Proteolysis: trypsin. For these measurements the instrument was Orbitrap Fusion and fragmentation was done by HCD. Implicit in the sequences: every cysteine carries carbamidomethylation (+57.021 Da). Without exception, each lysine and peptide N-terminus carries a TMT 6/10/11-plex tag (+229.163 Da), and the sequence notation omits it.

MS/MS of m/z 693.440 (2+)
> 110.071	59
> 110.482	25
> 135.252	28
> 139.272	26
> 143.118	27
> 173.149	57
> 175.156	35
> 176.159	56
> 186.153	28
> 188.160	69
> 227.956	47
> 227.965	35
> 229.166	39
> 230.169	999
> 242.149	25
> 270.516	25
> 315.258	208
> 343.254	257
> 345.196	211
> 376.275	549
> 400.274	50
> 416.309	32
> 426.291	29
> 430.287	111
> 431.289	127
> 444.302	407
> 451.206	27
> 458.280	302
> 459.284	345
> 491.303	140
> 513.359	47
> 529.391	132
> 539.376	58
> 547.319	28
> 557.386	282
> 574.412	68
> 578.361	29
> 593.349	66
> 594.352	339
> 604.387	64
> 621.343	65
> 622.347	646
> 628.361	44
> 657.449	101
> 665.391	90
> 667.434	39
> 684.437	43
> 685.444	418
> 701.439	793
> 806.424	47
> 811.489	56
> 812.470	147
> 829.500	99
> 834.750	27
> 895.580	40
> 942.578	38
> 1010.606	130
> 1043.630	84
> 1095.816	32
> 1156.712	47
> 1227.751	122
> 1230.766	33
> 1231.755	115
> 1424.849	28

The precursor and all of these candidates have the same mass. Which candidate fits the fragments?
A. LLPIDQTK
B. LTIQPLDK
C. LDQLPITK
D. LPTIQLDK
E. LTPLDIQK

Option: B; peptide: LTIQPLDK.

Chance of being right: 0.99
Fragment annotation:
230.17 intact tag
242.15 int. IQ
315.26 a1
343.25 b1
376.28 y1
416.31 a2
426.29 b2-H2O
444.30 b2
491.30 y2
529.39 a3
539.38 b3-H2O
557.39 b3
604.39 y3
657.45 a4
667.43 b4-H2O
684.44 p-H2O²⁺
685.44 b4
701.44 y4
811.49 y5-H2O
812.47 y5-NH3
829.50 y5
895.58 b6
942.58 y6
1010.61 b7
1043.63 y7